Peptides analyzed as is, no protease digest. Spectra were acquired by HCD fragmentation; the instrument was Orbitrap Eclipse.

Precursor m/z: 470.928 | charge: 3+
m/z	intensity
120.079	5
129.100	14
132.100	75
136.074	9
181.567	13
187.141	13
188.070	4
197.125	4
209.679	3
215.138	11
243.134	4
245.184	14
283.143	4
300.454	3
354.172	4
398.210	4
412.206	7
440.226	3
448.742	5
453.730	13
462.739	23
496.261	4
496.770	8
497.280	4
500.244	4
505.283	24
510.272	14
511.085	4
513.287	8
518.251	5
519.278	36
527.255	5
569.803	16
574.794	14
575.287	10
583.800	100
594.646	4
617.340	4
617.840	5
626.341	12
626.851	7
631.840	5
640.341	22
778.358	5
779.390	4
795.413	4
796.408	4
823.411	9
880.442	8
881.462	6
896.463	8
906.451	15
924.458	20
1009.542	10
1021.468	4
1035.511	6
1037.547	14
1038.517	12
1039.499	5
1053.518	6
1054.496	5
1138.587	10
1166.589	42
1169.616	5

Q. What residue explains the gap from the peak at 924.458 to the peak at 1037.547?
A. Subtraction gives 113.089, which matches the residue mass of leucine or isoleucine (L/I) (113.084).

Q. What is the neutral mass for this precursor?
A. 1409.762 Da = 3 × (m/z − 1.00728).

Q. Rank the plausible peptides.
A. KNNRFYTIEIL (very high)

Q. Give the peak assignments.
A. b9 2+ at 583.800, y1 at 132.100, b9 at 1166.589, b8 2+ at 519.278, b7 2+ at 462.739, b10 2+ at 640.341, b7 at 924.458, b7-H2O at 906.451, y2 at 245.184, b8 at 1037.547, b9-H2O 2+ at 574.794, b8-H2O 2+ at 510.272, int(TI-CO) at 187.141, b7-H2O 2+ at 453.730, int(TI) at 215.138, b9-NH3 2+ at 575.287, a9 at 1138.587, b6 at 823.411, Imm-Y at 136.074, b4 at 513.287, a7 at 896.463, b6 2+ at 412.206, Imm-F at 120.079, b4-NH3 at 496.261, int(IE) at 243.134

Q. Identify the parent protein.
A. Prolactin-inducible protein (PIP, P12273), residues 133 to 143.

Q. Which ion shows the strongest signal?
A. m/z 583.800 is identified as b9 2+, representing the first 9 residues (KNNRFYTIE), charge 2+.

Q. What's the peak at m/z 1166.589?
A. The ion at m/z 1166.589 is b9, corresponding to the first 9 residues (KNNRFYTIE), charge 1+.